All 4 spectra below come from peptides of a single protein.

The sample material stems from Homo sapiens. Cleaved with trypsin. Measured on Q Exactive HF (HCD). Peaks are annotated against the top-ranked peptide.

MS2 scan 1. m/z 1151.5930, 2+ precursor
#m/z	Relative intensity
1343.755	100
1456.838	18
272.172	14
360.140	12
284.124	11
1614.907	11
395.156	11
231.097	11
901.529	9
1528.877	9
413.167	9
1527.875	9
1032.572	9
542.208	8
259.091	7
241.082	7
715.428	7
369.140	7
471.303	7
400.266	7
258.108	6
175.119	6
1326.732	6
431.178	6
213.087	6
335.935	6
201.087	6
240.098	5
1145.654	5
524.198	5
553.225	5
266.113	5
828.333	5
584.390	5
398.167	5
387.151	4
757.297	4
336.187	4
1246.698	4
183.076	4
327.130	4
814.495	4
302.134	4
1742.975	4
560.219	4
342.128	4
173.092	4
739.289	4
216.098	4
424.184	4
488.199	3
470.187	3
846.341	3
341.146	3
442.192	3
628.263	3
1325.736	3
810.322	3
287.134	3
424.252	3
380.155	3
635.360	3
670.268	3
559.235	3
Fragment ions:
mz,ion
173.09,a2
175.12,y1
183.08,b2-H2O
201.09,b2
213.09,internal TE-H2O
216.10,internal QS
231.10,internal TE
240.10,internal EQ-H2O
241.08,internal EE-H2O
258.11,internal EQ
259.09,internal EE
272.17,y2
284.12,b3-H2O
287.13,internal QSA
302.13,b3
342.13,internal TEE-H2O
360.14,internal TEE
369.14,internal EEQ-H2O
387.15,internal EEQ
400.27,y3
413.17,b4-H2O
431.18,b4
471.30,y4
488.20,internal TEEQ
542.21,b5-H2O
560.22,b5
584.39,y5
670.27,b6-H2O
715.43,y6
757.30,b7-H2O
814.50,y7
828.33,b8-H2O
846.34,b8
901.53,y8
1032.57,y9
1145.65,y10
1246.70,y11
1325.74,y12-H2O
1326.73,y12-NH3
1343.76,y12
1456.84,y13
1527.88,y14
1528.88,y14 iso1
1614.91,y15
1742.98,y16
Potential peptides: {"EATEEQSALPTLMSVMLAKPR": "99%"}

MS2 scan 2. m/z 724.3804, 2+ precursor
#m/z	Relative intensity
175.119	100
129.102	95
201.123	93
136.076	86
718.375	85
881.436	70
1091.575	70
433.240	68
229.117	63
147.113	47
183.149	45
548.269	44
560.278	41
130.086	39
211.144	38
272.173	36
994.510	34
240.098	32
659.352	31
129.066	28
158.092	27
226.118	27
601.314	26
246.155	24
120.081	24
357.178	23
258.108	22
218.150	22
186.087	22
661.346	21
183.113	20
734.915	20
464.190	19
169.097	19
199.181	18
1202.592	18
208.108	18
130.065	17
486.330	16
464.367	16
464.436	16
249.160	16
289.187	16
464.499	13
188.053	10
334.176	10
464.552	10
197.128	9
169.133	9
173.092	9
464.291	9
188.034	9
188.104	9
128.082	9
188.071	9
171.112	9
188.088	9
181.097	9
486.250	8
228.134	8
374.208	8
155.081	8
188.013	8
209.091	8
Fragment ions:
mz,ion
129.10,y1-H2O
130.09,y1-NH3
136.08,Y immonium
147.11,y1
171.11,internal GL
183.15,internal PL-CO
201.12,a2
211.14,internal PL
218.15,y2
226.12,internal QP
229.12,b2
240.10,internal EQ-H2O
258.11,internal EQ
289.19,y3
334.18,internal LYG
357.18,b3
374.21,internal PLY
433.24,y5
548.27,y6
601.31,y12-H2O(2+)
661.35,y7
718.38,y8
881.44,y9
994.51,y10
1091.58,y11
1202.59,y12-NH3
Potential peptides: {"VEQPLYGLDGSAAK": "99%"}

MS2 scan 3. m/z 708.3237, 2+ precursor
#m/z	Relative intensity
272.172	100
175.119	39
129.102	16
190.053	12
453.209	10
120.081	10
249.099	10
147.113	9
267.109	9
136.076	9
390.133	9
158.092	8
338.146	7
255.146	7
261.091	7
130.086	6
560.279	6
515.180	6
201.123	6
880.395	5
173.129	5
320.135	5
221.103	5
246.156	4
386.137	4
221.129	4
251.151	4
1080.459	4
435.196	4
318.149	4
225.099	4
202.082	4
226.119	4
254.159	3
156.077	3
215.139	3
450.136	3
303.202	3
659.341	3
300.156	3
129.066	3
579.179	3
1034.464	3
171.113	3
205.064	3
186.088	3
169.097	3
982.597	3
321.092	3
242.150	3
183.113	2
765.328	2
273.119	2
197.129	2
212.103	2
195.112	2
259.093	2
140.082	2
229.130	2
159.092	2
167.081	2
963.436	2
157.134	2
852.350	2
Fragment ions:
mz,ion
158.09,y1-NH3
173.13,internal SL-CO
175.12,y1
183.11,internal SL-H2O
190.05,b1
201.12,internal SL
225.10,internal HS
251.15,internal LH
254.16,y2-H2O
255.15,y2-NH3
259.09,internal EE
261.09,internal ME
272.17,y2
321.09,b2
386.14,b3-CH4SO
390.13,internal MEE
450.14,b3
453.21,internal HSLD
515.18,b4-CH4SO
579.18,b4
765.33,b6-CH4SO
852.35,b7-CH4SO
Potential peptides: {"(ac)-M(ox)MEELHSLDPR": "90%", "(ac)-MM(ox)EELHSLDPR": "5%"}
Localization is not certain.

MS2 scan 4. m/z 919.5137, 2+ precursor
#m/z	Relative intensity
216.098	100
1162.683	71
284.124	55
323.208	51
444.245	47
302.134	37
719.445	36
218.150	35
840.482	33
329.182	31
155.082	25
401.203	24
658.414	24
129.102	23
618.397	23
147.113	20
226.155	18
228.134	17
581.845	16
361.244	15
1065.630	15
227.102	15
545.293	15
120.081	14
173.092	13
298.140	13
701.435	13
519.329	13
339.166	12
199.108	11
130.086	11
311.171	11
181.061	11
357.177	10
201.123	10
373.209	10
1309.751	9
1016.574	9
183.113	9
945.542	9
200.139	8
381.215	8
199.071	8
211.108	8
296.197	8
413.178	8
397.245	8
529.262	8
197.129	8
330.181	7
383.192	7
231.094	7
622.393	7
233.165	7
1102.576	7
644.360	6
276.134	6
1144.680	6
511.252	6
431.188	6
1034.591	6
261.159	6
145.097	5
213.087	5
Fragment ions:
mz,ion
120.08,F immonium
129.10,y1-H2O
130.09,y1-NH3
145.10,a2
147.11,y1
155.08,b2-H2O
173.09,b2
197.13,internal PV
199.11,internal TP
200.14,y2-H2O
201.12,y2-NH3
218.15,y2
226.16,internal PK
227.10,internal PE
228.13,internal VQ
276.13,internal QF
284.12,b3-H2O
296.20,internal PVV
298.14,internal PEA
302.13,b3
323.21,internal PPK
329.18,y3-H2O
339.17,internal EVQ-H2O
357.18,internal EVQ
373.21,a4
383.19,b4-H2O
397.25,internal PVVT
401.20,b4
444.25,y4
511.25,b5-H2O
519.33,internal PPKPV
529.26,b5
545.29,y5
581.85,y11(2+)
618.40,internal PPKPVV
622.39,internal PKPVVT
644.36,y6
840.48,y8
1065.63,y10
1144.68,y11-H2O
1162.68,y11
1309.75,y12
Potential peptides: {"ATEVQFPPKPVVTPEAK": "99%"}

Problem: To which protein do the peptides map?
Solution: Serine/threonine-protein kinase tousled-like 2 (TLK2, Q86UE8).

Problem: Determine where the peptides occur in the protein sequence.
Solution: MMEELHSLDPR (1-11), VEQPLYGLDGSAAK (124-137), EATEEQSALPTLMSVMLAKPR (138-158), ATEVQFPPKPVVTPEAK (699-715).

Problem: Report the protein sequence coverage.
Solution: Of the 772 residues in the protein, the peptides cover 63, or 8%.